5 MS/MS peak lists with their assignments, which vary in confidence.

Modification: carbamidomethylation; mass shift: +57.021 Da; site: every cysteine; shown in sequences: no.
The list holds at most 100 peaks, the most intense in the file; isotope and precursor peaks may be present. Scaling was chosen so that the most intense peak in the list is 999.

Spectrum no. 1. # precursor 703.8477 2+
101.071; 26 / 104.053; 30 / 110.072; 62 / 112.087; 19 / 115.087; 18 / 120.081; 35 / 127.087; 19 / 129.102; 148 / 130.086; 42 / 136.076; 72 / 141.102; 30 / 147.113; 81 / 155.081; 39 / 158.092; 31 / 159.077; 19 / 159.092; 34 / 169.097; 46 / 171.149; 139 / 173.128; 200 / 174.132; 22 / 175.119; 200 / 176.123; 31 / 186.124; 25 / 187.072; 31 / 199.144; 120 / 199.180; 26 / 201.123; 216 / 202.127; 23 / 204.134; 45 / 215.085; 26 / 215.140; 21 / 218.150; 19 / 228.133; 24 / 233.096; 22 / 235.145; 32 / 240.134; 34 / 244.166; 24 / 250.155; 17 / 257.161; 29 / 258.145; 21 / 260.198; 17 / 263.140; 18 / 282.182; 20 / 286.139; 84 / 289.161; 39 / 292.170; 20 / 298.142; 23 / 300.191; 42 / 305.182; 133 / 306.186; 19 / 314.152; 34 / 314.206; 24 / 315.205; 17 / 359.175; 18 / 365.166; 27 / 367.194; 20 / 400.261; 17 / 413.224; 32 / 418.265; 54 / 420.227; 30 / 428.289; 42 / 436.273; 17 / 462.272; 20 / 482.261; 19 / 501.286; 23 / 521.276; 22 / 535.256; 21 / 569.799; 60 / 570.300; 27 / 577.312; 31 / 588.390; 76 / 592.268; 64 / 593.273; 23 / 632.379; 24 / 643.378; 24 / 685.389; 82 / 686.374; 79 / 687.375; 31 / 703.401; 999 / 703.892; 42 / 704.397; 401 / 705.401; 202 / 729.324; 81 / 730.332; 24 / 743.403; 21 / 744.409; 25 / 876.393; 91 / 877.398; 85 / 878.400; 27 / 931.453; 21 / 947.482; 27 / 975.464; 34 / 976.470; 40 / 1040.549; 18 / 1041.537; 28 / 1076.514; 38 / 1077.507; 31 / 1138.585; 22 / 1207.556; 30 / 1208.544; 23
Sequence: VVMTVFHSNSER selected as M+1
Confidence: 0.99
Share of listed intensity explained: 22%
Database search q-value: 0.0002
Organism: Neurospora crassa
Fragment matches:
ion	m/z
imm(M)	104.05
imm(H)	110.07
imm(R-NH3)	112.09
imm(F)	120.08
y1-NH3	158.09
a2	171.15
y1	175.12
y1 13C	176.12
b2	199.14
y6 2+	365.17
b4-H2O	413.22
y5	592.27
y5 13C	593.27
y6	729.32
y6 13C	730.33
y7	876.39
y7 13C	877.40
y7 13C2	878.40
y8	975.46
y8 13C	976.47
y9	1076.51
y10	1207.56

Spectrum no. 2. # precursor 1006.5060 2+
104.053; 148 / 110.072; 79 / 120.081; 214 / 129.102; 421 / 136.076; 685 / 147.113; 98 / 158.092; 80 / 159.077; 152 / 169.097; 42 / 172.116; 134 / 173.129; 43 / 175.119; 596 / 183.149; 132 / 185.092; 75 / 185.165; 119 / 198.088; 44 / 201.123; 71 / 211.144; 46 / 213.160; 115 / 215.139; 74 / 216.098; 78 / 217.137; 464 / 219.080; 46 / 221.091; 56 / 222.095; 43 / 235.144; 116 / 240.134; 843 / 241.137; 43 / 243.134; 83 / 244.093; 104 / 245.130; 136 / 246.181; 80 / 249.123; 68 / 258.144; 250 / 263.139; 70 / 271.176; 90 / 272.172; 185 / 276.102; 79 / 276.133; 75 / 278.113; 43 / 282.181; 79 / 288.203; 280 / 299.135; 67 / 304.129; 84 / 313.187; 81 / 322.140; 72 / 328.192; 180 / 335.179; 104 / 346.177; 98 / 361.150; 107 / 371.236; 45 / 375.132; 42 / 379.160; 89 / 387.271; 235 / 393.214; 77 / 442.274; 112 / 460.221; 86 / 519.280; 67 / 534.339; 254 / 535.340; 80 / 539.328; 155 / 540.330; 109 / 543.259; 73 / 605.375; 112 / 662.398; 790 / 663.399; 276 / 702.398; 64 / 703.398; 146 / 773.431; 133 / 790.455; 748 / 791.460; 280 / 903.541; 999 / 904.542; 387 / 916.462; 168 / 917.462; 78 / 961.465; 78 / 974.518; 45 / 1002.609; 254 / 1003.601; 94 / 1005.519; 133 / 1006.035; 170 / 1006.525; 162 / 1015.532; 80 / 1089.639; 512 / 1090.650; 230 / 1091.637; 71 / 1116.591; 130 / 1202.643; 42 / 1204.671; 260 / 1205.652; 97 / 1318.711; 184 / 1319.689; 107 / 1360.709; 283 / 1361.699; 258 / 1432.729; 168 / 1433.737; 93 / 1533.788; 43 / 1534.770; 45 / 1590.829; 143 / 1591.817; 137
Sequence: MIEGGYPFTVNGTAMAVPR selected as M+1
Confidence: 0.90
Share of listed intensity explained: 23%
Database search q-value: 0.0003
Organism: Neurospora crassa
Fragment matches:
ion	m/z
imm(M)	104.05
imm(F)	120.08
imm(Y)	136.08
y1-NH3	158.09
y1	175.12
a2	217.14
internal-EGG	244.09
b2	245.13
y2	272.17
internal-GGY	278.11
internal-TAM	304.13
a3	346.18
internal-GTAM	361.15
y3	371.24
y4	442.27
y9	916.46
y9 13C	917.46
y10	1015.53
y11	1116.59
y13	1360.71

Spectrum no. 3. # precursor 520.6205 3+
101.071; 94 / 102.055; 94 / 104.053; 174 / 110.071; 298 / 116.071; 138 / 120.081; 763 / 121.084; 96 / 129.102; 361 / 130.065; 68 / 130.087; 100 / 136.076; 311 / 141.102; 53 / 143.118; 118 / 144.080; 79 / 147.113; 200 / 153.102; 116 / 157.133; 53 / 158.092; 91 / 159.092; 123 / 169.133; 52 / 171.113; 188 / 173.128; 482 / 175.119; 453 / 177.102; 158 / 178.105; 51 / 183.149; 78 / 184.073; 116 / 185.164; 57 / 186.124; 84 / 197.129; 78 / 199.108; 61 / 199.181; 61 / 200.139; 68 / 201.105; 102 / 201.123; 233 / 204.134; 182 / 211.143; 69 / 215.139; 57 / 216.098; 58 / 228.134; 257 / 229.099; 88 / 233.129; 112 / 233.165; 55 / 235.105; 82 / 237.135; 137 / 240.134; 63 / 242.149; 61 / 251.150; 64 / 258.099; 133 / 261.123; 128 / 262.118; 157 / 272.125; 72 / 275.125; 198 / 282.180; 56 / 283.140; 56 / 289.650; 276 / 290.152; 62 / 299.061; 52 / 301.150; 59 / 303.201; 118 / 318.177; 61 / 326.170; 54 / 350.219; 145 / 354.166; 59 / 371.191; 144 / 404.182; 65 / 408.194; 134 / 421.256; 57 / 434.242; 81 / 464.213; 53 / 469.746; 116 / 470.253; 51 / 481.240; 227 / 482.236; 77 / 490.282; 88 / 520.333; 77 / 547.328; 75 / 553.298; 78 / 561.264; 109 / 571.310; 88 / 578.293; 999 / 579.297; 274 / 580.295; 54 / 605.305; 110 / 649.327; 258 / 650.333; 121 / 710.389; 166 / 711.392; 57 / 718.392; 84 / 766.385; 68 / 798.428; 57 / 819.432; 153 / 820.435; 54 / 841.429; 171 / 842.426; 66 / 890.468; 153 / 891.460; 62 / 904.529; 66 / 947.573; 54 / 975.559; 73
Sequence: SIVQE(me)VAGLAPYE(me)R
Confidence: 0.85
Close rivals: none of these (0.15)
Share of listed intensity explained: 41%
Organism: Neurospora crassa
Fragment matches:
ion	m/z
imm(Q)	101.07
imm(Y)	136.08
y1-NH3	158.09
a2	173.13
y1	175.12
b2	201.12
internal-VAG	228.13
internal-AGL	242.15
b3-H2O	282.18
y4 2+	289.65
y4 2+ 13C	290.15
y2-NH3	301.15
y2	318.18
internal-VQE(me)	371.19
internal-PYE(me)	404.18
y3-NH3	464.21
y3	481.24
b5-H2O	553.30
y4-NH3	561.26
b5	571.31
y4	578.29
y4 13C	579.30
y4 13C2	580.30
y5	649.33
y5 13C	650.33
b8	798.43
y7	819.43
y7 13C	820.44
y8	890.47

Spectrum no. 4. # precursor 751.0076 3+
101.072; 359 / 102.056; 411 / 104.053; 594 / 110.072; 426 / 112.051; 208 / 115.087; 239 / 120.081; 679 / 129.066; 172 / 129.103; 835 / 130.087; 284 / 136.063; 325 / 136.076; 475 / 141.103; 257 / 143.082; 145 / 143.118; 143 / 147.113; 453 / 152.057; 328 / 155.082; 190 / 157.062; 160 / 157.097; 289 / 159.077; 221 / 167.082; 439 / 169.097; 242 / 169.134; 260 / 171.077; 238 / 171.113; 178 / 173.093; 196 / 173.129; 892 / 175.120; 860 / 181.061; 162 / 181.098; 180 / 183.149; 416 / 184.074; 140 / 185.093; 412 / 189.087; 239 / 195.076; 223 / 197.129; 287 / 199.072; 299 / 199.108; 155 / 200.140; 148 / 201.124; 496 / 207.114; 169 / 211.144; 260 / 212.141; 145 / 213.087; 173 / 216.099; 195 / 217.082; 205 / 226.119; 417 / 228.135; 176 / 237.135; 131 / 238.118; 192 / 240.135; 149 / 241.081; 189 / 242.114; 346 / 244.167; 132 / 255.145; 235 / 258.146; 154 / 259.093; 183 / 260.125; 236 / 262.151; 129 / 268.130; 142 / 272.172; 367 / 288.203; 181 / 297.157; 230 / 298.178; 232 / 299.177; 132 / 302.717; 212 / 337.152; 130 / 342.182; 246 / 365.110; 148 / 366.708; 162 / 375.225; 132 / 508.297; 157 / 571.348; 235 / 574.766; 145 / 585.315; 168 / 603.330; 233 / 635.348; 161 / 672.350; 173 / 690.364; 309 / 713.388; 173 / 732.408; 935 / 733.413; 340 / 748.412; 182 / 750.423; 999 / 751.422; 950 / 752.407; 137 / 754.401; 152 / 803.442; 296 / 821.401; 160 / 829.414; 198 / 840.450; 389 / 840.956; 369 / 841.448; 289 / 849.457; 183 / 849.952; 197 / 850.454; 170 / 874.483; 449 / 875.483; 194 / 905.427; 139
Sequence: ASPFSS(ph)TATTNTMAAPSYLPR
Confidence: 0.20
Close rivals: ASPFS(ph)STATTNTMAAPSYLPR (0.15); ASPFSSTATTNT(ph)MAAPSYLPR (0.15); ASPFSSTAT(ph)TNTMAAPSYLPR (0.15); none of these (0.35)
Too few site-determining ions to place the modification firmly.
Fragment matches, taking the likeliest candidate:
ion	m/z
imm(M)	104.05
imm(F)	120.08
imm(Y)	136.08
b2	159.08
y1	175.12
a3	228.14
b3-H2O	238.12
internal-AAP	240.14
y2-NH3	255.15
y2	272.17
y6 2+	366.71
y5	635.35
y6	732.41
y6 13C	733.41
y7	803.44
y8	874.48
y8 13C	875.48

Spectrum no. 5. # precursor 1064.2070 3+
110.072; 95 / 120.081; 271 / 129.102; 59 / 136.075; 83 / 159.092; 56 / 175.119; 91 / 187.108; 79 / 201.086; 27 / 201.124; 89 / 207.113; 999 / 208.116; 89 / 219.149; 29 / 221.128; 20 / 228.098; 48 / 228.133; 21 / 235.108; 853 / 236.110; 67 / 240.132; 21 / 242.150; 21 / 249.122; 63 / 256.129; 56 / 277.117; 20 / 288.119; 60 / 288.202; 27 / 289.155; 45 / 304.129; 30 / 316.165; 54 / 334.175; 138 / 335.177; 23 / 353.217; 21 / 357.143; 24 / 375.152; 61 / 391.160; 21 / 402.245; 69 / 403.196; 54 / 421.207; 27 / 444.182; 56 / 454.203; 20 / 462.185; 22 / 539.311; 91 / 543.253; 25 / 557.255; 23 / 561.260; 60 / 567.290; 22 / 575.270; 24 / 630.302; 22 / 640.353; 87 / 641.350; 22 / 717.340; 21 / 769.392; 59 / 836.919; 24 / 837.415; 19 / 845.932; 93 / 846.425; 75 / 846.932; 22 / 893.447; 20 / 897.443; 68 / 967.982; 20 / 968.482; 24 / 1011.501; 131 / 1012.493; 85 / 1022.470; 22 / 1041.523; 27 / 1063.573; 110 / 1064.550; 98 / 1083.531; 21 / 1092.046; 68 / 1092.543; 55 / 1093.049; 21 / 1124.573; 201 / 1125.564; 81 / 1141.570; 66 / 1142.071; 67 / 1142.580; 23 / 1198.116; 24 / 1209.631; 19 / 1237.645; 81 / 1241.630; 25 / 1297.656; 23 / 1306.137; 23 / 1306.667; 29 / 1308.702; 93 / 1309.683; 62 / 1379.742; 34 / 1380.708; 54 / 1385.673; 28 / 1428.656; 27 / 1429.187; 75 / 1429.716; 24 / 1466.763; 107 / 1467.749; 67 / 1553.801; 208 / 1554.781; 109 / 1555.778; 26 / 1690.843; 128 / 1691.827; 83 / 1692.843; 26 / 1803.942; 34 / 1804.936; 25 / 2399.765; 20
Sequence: SFVSSAESLVTFMLHSSAAILNQETHNLR selected as M+1
Confidence: 0.99
Share of listed intensity explained: 73%
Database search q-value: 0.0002
Organism: Neurospora crassa
Fragment matches:
ion	m/z
imm(H)	110.07
imm(F)	120.08
y1	175.12
internal-VS	187.11
internal-AE	201.09
internal-SL	201.12
a2	207.11
a2 13C	208.12
internal-TF-CO	221.13
internal-LN	228.13
b2	235.11
b2 13C	236.11
internal-TF	249.12
internal-SAE	288.12
y2	288.20
b3-H2O	316.17
b3	334.18
b3 13C	335.18
internal-SSAE	375.15
y3	402.25
b4-H2O	403.20
b4	421.21
y4	539.31
b6-H2O	561.26
y5	640.35
y6	769.39
y15-H2O 2+	836.92
y15-H2O 2+ 13C	837.42
y15 2+	845.93
y7	897.44
y17 2+	967.98
y17 2+ 13C	968.48
y8	1011.50
y18 2+	1041.52
y19-NH3 2+	1083.53
y19 2+	1092.05
y19 2+ 13C	1092.54
y19 2+ 13C2	1093.05
y9	1124.57
y20 2+	1141.57
y20 2+ 13C	1142.07
y20 2+ 13C2	1142.58
y21 2+	1198.12
y10	1237.65
y22 2+	1241.63
y23-NH3 2+	1297.66
y11	1308.70
y12	1379.74
b26-H2O 2+	1385.67
y13	1466.76
y14	1553.80
y15	1690.84
y16	1803.94
y16 13C	1804.94

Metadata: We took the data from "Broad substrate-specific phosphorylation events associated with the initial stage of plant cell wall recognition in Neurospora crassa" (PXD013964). The analysed material came from Neurospora crassa. Digestion: trypsin. Data were collected on Q Exactive.